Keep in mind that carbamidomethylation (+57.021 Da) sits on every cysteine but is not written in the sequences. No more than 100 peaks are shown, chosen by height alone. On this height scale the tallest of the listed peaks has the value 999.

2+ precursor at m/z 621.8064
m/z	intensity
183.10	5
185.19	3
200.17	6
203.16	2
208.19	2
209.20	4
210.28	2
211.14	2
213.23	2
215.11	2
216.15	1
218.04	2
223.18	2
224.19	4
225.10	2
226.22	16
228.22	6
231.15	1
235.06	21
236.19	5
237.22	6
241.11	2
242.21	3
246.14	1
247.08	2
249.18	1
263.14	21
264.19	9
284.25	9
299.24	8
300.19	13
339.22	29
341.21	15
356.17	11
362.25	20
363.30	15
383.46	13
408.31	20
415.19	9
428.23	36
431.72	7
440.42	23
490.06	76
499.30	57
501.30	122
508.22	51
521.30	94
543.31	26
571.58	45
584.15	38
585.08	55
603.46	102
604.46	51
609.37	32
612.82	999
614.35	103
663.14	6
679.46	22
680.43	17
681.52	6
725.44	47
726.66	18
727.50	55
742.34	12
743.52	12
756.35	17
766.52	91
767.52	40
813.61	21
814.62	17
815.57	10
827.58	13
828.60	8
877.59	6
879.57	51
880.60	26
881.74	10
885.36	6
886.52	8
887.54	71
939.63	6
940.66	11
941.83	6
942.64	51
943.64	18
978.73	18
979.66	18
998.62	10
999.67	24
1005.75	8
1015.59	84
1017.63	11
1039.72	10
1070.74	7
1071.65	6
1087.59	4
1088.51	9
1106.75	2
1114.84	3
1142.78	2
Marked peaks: 612.82: parent-H2O++, 501.30: y4, 614.35: y5, 1015.59: y8, 887.54: y7, 499.30: b4-NH3, 727.50: y6, 725.44: b6-NH3, 339.22: b3-NH3, 999.67: b8-H2O
Possible peptides:
1. QVQCIICDAK(+8) [99%]
PTMs: a heavy SILAC label on K10
Precursor mass error: -0.4 ppm
Share of listed intensity explained: 51%
Bond coverage: 5 of 9
Source protein: Uncharacterized protein (NWMN_0975, A0A0H3K805)
Position in protein: 3-12
Protein's organism: Staphylococcus aureus
Residues the ladder does not order: Q1-V2, C7-K10

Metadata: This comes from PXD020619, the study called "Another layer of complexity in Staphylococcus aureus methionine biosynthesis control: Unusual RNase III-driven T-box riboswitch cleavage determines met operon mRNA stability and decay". The origin of the sample is Staphylococcus aureus subsp. aureus str. Newman. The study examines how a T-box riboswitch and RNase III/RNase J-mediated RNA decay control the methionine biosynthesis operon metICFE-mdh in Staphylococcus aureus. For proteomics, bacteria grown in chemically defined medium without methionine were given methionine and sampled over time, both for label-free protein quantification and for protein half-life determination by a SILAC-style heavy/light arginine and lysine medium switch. Sample conditions: strain: Newman; material: cells; medium: chemically defined medium without methionine; treatment: methionine addition after methionine deprivation; dose: 10 mM methionine. The sample was digested using trypsin. Fragments were measured at unit resolution, so match them within 0.5 m/z.